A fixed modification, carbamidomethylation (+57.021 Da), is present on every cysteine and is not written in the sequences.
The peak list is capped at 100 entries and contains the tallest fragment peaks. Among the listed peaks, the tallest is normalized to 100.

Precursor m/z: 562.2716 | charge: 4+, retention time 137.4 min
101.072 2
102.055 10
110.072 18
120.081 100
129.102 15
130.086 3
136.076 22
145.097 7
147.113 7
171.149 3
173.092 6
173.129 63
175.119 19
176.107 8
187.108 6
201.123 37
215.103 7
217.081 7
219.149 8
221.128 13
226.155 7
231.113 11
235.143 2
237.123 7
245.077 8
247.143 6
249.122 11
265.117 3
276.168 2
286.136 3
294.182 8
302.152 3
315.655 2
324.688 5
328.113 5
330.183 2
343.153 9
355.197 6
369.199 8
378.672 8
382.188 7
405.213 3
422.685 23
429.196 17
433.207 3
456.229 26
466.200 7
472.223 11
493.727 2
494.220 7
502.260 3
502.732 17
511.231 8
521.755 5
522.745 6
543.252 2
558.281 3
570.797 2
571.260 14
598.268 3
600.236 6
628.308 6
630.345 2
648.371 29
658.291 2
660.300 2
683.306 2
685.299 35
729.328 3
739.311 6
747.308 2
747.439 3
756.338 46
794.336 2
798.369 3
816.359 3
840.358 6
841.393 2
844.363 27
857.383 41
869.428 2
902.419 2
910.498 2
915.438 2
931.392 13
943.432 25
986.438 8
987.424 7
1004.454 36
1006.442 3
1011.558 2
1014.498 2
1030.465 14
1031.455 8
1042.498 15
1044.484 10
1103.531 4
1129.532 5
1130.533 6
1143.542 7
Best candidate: ISPFHEFADVVFTANDSGHR (99%)
Theoretical neutral mass: 2245.0552 Da
Share of listed intensity explained: 63%
Bond coverage: 11 of 19
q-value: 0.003
Protein match: Transthyretin (Ttr, P07309)
Residues: 104-123
Peptide ends: one end was not made by the enzyme
Residues the ladder does not order: I1-S2, P3-D9, G18-H19
Fragment matches: y1 +R (175.119), y3 +GH (369.199), y4 +S (456.229), y5 +D (571.260), y5^2 (286.136), y6 +N (685.299), y6^2 (343.153), y7 +A (756.338), y7^2 (378.672), y8 +T (857.383), y8^2 (429.196), y9 +F (1004.454), y9^2 (502.732), y10 +V (1103.531), b2 +IS (201.123), b9 (1044.484), b9^2 (522.745), b10 +V (1143.542), y7-NH3 (739.311), y8-NH3 (840.358), y9-H2O (986.438), y9-NH3 (987.424), y9-H2O^2 (493.727), y9-NH3^2 (494.220), y10-H2O^2 (543.252), a2 (173.129), internal TA-CO (145.097), internal TA (173.092), internal DV-CO (187.108), internal DV (215.103), internal VF-CO (219.149), internal FT-CO (221.128), internal FT-H2O (231.113), internal VF (247.143), internal FT (249.122), internal PFH (382.188), internal FADV (433.207), internal PFHE (511.231), E immonium (102.055), H immonium (110.072), F immonium (120.081)

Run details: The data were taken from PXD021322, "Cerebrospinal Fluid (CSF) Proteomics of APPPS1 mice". Species sampled: Mus musculus. Conditions of this sample: material: cerebrospinal fluid; time: adult. The peptides come from proteins digested with trypsin. Precursors were fragmented using HCD; instrument: Q Exactive.